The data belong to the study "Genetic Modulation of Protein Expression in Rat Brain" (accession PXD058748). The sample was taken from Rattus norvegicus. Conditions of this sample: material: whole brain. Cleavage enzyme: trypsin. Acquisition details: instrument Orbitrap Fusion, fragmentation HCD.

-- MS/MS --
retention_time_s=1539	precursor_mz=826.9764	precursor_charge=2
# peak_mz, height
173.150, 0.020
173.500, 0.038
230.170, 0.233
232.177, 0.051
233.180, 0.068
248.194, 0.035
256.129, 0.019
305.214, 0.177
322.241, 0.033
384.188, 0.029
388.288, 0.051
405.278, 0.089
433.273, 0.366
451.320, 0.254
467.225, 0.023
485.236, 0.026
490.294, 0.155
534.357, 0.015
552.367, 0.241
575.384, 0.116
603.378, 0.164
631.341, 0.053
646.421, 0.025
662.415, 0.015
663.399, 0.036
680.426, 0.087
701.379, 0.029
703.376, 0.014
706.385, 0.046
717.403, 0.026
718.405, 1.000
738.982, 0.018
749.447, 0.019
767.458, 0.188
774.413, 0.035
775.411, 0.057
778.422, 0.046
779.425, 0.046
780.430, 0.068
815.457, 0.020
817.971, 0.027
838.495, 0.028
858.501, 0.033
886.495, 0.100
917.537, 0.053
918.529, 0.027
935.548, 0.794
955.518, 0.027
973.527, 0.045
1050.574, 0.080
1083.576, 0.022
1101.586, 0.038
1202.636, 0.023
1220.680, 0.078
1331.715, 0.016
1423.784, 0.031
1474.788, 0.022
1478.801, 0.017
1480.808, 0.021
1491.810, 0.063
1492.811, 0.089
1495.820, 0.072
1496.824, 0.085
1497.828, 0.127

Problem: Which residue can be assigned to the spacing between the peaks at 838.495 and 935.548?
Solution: The gap comes to 97.053. The residue that fits is proline (P), residue mass 97.053.

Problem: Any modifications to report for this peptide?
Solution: Yes. To report: a TMTpro tag on the N-terminus and a TMTpro tag on K10.

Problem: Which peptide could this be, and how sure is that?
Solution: (tmtpro)-QGLDPASQTK(tmtpro)
Assignment confidence: almost certain

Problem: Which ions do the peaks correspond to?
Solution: 256.129 internal-PAS | 305.214 intact tag | 384.188 internal-PASQ | 405.278 a1 | 433.273 b1 | 451.320 y1 | 485.236 internal-PASQT | 490.294 b2 | 534.357 y2-H2O | 552.367 y2 | 575.384 a3 | 603.378 b3 | 662.415 y3-H2O | 663.399 y3-NH3 | 680.426 y3 | 701.379 b4-NH3 | 718.405 b4 | 749.447 y4-H2O | 767.458 y4 | 815.457 b5 | 817.971 p-H2O++ | 838.495 y5 | 858.501 a6 | 886.495 b6 | 917.537 y6-H2O | 918.529 y6-NH3 | 935.548 y6 | 955.518 b7-H2O | 973.527 b7 | 1050.574 y7 | 1083.576 b8-H2O | 1101.586 b8 | 1202.636 b9 | 1220.680 y9

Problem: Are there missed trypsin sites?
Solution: Count: 0.

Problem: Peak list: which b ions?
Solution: b1, b2, b3, b4, b5, b6, b7, b8 and b9.

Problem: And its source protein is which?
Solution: Kinesin light chain (Klc2, A0A8I5Y868), residues 551 to 560.

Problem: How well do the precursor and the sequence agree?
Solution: Theoretical m/z 826.9768; mass error -0.5 ppm.